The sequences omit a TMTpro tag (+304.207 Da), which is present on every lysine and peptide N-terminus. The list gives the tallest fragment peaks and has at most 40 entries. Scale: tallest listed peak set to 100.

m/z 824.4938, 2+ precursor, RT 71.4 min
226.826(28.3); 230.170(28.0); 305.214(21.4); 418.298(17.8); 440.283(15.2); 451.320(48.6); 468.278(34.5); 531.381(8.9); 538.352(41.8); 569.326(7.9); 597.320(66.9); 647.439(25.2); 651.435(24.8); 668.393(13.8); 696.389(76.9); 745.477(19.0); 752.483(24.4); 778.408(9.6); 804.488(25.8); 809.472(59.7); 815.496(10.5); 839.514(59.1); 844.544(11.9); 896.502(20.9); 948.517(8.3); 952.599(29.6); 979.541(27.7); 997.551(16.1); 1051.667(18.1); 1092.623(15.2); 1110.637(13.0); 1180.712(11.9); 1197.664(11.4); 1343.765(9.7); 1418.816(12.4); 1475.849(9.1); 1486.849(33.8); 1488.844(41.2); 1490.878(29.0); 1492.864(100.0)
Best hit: YEVISTLSK
ID confidence: 99%
Molecular formula: C63[13C]14H128N12[15N]4O22
Calculated mass: 1646.9740 Da
Precursor error: -0.6 ppm
Bonds covered: 8 of 8
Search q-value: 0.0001
Measured neutral mass: 1646.973 Da
Annotated peaks:
* 305.214 = tag ion
* 440.283 = a(1)
* 451.320 = y(1)
* 468.278 = b(1)
* 538.352 = y(2)
* 569.326 = a(2)
* 597.320 = b(2)
* 651.435 = y(3)
* 668.393 = a(3)
* 696.389 = b(3)
* 752.483 = y(4)
* 809.472 = b(4)
* 815.496 = parent-18^2
* 839.514 = y(5)
* 896.502 = b(5)
* 952.599 = y(6)
* 979.541 = b(6)-18
* 997.551 = b(6)
* 1051.667 = y(7)
* 1092.623 = b(7)-18
* 1110.637 = b(7)
* 1180.712 = y(8)
* 1197.664 = b(8)

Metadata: Protein cleavage by trypsin. Source instrument: Orbitrap Fusion Lumos.